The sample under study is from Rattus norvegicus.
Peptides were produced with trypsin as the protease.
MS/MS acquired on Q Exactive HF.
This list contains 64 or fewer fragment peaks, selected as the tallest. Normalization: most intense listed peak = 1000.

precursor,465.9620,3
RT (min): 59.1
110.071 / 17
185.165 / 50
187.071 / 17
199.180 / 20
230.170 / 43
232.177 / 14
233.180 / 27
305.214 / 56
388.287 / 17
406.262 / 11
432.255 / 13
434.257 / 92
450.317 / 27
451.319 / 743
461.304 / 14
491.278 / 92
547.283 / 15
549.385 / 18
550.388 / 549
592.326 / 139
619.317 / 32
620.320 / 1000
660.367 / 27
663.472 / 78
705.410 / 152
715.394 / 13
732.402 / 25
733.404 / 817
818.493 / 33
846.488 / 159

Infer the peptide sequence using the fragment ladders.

The precursor's neutral mass is 1394.864 Da, given m/z 465.9620 and charge 3+.

The y series goes from the C-terminus, and its starting value is water plus a proton (19.018):
y1 451.319: +432.301 = K(+304.21)
y2 550.388: +99.069 = V
y3 663.472: +113.084 = L/I
Last y ion to whole peptide (MH+): 732.40 = an unresolved gap

The b series is read from the N-terminus and starts from a proton (1.007):
b1 434.257: +433.250 = E with the terminal +304.21
b2 491.278: +57.021 = G
b3 620.320: +129.042 = E
b4 733.404: +113.084 = L/I
b5 846.488: +113.084 = L/I
What remains between the final b ion and the whole peptide (MH+, less water)? 531.37 = perhaps K(+304.21) + V (order unknown)

The peptide comes out as [TMTpro]-EGELLVK[TMTpro], calculated mass 1394.863 Da. The masses do not tell L from I, so that choice is not read from the ladders.

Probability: 0.99
Annotated peaks: 620.320 (b3); 733.404 (b4); 451.319 (y1); 550.388 (y2); 846.488 (b5); 705.410 (a4); 592.326 (a3); 491.278 (b2); 434.257 (b1); 663.472 (y3); 305.214 (tag ion); 818.493 (a5); 187.071 (internal GE); 715.394 (b4-H2O); 406.262 (a1)